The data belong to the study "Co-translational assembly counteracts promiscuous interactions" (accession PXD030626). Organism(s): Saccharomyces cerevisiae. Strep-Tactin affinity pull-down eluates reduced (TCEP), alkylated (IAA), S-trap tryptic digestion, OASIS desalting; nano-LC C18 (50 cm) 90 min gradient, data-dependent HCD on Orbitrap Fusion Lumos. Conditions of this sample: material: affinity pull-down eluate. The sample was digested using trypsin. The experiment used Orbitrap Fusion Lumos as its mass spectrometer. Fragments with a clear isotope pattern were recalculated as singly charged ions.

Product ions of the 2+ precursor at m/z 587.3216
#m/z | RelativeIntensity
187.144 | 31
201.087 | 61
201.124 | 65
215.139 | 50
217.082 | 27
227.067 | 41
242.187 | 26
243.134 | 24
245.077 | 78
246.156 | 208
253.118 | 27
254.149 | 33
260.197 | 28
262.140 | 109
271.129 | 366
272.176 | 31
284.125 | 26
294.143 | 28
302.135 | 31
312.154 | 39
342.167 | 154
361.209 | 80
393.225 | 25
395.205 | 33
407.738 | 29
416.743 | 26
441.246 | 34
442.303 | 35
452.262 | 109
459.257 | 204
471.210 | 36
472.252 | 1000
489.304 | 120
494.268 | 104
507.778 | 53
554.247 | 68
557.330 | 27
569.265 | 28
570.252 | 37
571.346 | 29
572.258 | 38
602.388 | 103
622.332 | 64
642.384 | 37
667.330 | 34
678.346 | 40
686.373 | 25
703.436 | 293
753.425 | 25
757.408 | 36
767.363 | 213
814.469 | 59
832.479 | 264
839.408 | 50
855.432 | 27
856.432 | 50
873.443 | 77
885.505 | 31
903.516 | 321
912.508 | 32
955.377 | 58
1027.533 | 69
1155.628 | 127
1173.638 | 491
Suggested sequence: (fo)-IEAETIKVDK
Estimated probability: 0.85
Mods: formylation on the N-terminus
Formula: C51H88N12O19
Explained intensity: 49%
From protein: Nucleoporin NUP82 (NUP82, P40368)
Protein positions: 665-674
Taxon: Saccharomyces cerevisiae
Order not shown by the fragments: I1-E2
Annotated peaks:
| m/z | ion |
|---|---|
| 243.134 | a2 |
| 253.118 | b2-H2O |
| 262.140 | y2 |
| 271.129 | b2 |
| 284.125 | AET-H2O internal |
| 302.135 | AET internal |
| 342.167 | b3 |
| 361.209 | y3 |
| 407.738 | y7-H2O²⁺ |
| 416.743 | y7²⁺ |
| 442.303 | TIKV internal |
| 452.262 | y8²⁺ |
| 471.210 | b4 |
| 489.304 | y4 |
| 507.778 | y9-H2O²⁺ |
| 554.247 | b5-H2O |
| 572.258 | b5 |
| 602.388 | y5 |
| 667.330 | b6-H2O |
| 703.436 | y6 |
| 814.469 | y7-H2O |
| 832.479 | y7 |
| 885.505 | y8-H2O |
| 903.516 | y8 |
| 912.508 | b8 |
| 1027.533 | b9 |
| 1173.638 | prec |